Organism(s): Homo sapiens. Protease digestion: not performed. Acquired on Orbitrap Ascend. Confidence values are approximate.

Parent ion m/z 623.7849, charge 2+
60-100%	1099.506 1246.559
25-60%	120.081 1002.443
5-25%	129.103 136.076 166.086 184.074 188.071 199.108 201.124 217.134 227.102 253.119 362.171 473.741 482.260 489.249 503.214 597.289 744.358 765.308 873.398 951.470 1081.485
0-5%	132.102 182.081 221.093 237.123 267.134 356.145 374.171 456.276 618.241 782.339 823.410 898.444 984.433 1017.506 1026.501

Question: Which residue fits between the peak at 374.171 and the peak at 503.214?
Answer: gap=129.043; residue=glutamate (E); residue mass=129.043

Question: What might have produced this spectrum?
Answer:
#1 FPEEFDKTSF (0.99)

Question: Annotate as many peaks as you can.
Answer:
| m/z | ion |
|---|---|
| 120.08 | imm(F) |
| 166.09 | y1+ |
| 199.11 | int PE-CO |
| 217.13 | a2+ |
| 227.10 | int PE |
| 253.12 | y2+ |
| 356.15 | int PEE |
| 374.17 | b3+ |
| 482.26 | y4+ |
| 503.21 | b4+ |
| 597.29 | y5+ |
| 618.24 | int PEEFD |
| 744.36 | y6+ |
| 765.31 | b6+ |
| 873.40 | y7+ |
| 984.43 | y8-H2O+ |
| 1002.44 | y8+ |
| 1081.49 | b9+ |
| 1246.56 | parent+ |